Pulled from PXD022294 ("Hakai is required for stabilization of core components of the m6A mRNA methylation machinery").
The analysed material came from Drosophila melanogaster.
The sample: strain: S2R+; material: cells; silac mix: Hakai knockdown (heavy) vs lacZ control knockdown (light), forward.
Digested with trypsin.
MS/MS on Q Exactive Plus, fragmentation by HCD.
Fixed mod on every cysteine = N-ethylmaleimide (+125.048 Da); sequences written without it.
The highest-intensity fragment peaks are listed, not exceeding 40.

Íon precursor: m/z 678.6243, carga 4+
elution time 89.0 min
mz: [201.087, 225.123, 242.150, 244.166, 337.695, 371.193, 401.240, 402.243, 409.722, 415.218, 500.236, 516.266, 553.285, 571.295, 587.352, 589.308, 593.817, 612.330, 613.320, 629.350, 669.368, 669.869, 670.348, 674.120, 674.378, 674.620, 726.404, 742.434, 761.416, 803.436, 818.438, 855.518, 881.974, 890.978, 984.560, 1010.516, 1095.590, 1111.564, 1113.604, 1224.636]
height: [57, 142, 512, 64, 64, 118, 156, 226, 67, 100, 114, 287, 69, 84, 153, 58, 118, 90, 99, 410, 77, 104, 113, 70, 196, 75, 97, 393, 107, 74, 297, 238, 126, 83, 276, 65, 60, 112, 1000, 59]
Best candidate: (pyro)-QVDKPLSSTATPKPFISLGSSGGTKPK
Assignment confidence: high, 90%
Modified residues: cyclisation to pyroglutamate on the N-terminus
Molecular formula: C121H199N31O39
Calculated mass: 2710.4541 Da
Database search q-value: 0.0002
Protein: DREAM (Strica, Q7KHK9)
Species: Drosophila melanogaster
Neutral mass: 2710.468 Da
Residues the ladder does not order: Q1-A10, P12-S17, G22-K25, P26-K27
Fragment annotation: 244.166 = y2 | 337.695 = y7^2 | 371.193 = internal-TATP | 409.722 = y9^2 | 587.352 = y6 | 674.120 = precursor-18^4 | 674.378 = y7 | 761.416 = y8 | 818.438 = y9 | 881.974 = b17-18^2 | 890.978 = b17^2 | 1010.516 = b10 | 1111.564 = b11